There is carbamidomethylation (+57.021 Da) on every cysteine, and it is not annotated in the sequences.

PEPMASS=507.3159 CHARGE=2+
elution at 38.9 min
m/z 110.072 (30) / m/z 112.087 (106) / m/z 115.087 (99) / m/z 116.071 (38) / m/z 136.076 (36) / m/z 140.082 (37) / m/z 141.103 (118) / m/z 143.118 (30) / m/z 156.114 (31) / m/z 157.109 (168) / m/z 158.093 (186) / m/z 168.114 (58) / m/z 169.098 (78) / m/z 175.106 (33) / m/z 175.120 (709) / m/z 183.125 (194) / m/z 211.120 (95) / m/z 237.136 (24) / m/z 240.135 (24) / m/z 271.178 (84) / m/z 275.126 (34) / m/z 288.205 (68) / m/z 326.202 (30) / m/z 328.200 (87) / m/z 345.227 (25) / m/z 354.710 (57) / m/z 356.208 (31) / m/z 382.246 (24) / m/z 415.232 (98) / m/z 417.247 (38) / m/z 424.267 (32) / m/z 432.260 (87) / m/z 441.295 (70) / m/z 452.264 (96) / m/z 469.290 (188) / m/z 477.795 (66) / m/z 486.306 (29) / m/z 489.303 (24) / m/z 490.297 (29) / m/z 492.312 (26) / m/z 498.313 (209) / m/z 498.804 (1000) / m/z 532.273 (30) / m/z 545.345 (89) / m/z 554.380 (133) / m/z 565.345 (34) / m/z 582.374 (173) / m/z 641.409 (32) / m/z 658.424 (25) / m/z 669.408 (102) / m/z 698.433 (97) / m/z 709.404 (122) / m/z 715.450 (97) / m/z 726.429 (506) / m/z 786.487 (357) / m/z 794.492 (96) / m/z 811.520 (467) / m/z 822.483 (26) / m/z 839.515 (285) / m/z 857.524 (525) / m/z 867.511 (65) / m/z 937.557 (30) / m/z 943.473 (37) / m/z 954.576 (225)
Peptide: RAAGLLSGLR - 99%
PTMs: none | Calculated mass: 1012.6142 Da | Precursor mass error: +3.0 ppm | Cleavages seen: 9 of 9 | Neutral mass: 1012.617 Da
Identified fragments: 498.804 [precursor-NH3++], 175.120 [y1+], 857.524 [y9+], 726.429 [b8+], 811.520 [a9+], 786.487 [y8+], 839.515 [b9+], 498.313 [precursor-H2O++], 469.290 [b5+], 158.093 [y1-NH3+], 582.374 [b6+], 157.109 [y1-H2O+], 554.380 [a6+], 709.404 [b8-NH3+], 112.087 [imm R-NH3], 669.408 [b7+], 415.232 [y4-NH3+], 715.450 [y7+], 698.433 [a8+], 452.264 [b5-NH3+], 211.120 [b2-NH3+], 545.345 [y5+], 432.260 [y4+], 328.200 [y3-NH3+], 271.178 [y2-NH3+], 441.295 [a5+], 288.205 [y2+], 354.710 [b8-H2O++], 565.345 [b6-NH3+], 641.409 [y6-NH3+], 356.208 [b4+], 326.202 [b7-H2O++], 822.483 [b9-NH3+], 658.424 [y6+], 345.227 [y3+]

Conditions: The origin of the sample is Homo sapiens. The fragmentation method was HCD.